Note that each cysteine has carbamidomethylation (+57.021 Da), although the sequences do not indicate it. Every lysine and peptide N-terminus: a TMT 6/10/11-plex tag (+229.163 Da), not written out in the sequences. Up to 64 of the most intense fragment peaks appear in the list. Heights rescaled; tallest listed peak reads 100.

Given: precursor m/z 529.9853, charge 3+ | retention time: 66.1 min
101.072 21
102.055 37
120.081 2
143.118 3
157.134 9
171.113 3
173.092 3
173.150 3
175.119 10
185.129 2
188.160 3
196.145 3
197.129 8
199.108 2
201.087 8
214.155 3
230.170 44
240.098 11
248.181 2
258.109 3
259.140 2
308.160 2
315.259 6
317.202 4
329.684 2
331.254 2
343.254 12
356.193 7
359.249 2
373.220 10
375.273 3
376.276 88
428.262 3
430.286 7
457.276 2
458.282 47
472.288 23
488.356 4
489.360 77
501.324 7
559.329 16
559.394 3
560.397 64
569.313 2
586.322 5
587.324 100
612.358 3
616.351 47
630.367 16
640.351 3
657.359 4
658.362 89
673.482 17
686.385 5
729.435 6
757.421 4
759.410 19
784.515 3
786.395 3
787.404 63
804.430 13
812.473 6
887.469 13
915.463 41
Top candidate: LDEAEQLALK, 50%; or LDEAEQIALK, 50%
Precursor neutral mass: 1586.934 Da
Fragment assignments, taking the likeliest candidate: 587.324 b3+, 658.362 b4+, 376.276 y1+, 489.360 y2+, 560.397 y3+, 787.404 b5+, 458.282 b2+, 230.170 whole tag, 915.463 b6+, 102.055 imm E, 101.072 imm Q, 759.410 a5+, 673.482 y4+, 559.329 a3+, 630.367 a4+, 887.469 a6+, 343.254 b1+, 240.098 int(EQ-H2O), 157.134 int(LA-CO), 201.087 int(EA), 430.286 a2+, 315.259 a1+, 640.351 b4-H2O+, 173.092 int(EA-CO), 784.515 y5-NH3+, 258.109 int(EQ), 569.313 b3-H2O+, 359.249 y1-NH3+, 185.129 int(LA)
Probable co-eluting peptide: SLADLTAVDVPTR (3+), giving 175.119 y1+, 373.220 y3+, 472.288 y4+, 501.324 b3+, 616.351 b4+, 686.385 y6+, 729.435 b5+, 757.421 y7+

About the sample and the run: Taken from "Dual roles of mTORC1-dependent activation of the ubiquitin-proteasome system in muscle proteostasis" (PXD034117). Origin (species): Mus musculus. Experimental condition: material: skeletal muscle. Digested with trypsin. Instrument for these spectra: Q Exactive HF.